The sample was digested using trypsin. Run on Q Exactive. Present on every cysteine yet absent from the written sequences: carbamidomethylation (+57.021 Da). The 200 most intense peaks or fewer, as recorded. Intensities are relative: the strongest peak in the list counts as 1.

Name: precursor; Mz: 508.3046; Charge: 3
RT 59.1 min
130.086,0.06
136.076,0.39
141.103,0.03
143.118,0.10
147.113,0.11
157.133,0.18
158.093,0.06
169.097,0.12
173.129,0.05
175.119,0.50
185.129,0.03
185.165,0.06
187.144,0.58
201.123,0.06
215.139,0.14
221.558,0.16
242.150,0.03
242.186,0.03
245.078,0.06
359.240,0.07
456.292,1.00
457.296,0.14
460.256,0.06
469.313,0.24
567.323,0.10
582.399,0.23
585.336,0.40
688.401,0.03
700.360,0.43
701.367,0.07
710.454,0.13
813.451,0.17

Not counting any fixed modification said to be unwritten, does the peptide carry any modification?
No modifications to list.

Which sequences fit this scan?
AGIKVIQIDEPAIR
How sure: 99%
Could also be: n/a

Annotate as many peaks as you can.
175.119 y1 | 359.240 y3 | 456.292 y4 | 585.336 y5 | 700.360 y6 | 813.451 y7 | 242.150 b3 | 469.313 b5 | 582.399 b6 | 710.454 b7 | 158.093 y1-17 | 567.323 y5-18 | 141.103 internal PA-28 | 157.133 internal AI-28 | 169.097 internal PA | 185.129 internal AI | 242.186 internal IK | 245.078 internal DE | 457.296 y4 13C | 701.367 y6 13C